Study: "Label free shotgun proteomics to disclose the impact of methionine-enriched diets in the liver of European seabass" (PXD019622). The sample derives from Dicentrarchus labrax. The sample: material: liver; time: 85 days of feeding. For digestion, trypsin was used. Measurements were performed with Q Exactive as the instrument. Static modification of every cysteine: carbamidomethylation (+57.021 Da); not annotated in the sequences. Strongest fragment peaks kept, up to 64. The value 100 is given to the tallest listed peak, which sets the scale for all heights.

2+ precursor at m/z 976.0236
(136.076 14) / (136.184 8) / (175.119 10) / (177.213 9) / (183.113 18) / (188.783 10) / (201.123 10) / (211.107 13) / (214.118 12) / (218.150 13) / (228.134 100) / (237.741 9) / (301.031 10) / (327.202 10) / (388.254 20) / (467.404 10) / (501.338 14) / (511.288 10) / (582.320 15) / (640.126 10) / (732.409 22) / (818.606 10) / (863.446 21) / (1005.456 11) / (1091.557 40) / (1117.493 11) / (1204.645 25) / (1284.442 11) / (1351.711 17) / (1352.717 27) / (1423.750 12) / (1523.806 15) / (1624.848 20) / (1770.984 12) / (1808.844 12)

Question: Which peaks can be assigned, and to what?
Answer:
- 201.123: y2-NH3
- 211.107: b2-NH3
- 214.118: int(NV)
- 218.150: y2
- 228.134: b2
- 327.202: b3
- 388.254: y4
- 501.338: y5
- 511.288: b5-H2O
- 582.320: b6-H2O
- 732.409: y7
- 863.446: y8
- 1091.557: y10
- 1204.645: y11
- 1351.711: y12
- 1352.717: y12 isotope
- 1523.806: y14
- 1624.848: y15

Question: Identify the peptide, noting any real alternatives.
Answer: LNVTTAFIDLMCALGLAK (0.99)